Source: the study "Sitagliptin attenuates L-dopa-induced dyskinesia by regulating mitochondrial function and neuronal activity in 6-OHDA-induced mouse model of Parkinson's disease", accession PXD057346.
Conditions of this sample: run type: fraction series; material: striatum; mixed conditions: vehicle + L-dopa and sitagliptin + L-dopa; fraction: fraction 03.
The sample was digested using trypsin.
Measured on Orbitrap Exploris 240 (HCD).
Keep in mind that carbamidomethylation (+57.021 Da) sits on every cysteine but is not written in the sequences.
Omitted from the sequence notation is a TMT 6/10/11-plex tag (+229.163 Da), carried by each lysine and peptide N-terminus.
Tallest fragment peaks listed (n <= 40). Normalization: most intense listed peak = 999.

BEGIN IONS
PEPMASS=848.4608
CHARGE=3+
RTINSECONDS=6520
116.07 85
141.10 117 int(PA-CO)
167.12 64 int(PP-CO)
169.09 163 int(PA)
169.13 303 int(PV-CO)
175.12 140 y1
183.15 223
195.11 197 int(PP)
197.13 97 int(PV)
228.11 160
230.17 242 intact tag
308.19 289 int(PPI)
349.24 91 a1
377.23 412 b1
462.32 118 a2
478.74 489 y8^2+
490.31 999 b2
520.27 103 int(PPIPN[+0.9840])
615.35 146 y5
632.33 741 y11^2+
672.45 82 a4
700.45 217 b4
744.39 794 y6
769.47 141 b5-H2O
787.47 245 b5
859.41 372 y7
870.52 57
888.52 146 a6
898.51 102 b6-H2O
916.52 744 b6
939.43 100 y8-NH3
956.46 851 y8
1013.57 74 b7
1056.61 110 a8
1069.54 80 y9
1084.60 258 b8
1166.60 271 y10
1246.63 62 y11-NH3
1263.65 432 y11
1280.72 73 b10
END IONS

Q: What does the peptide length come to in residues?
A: Residue count: 21.

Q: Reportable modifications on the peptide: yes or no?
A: Yes (deamidation on N15).

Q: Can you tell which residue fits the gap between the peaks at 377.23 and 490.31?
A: Here the gap is 113.08, a match for leucine or isoleucine (L/I) with its residue mass of 113.08.

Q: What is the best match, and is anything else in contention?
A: FIPLSEPAPVPPIPN[+0.9840]EQQLAR, probability 99%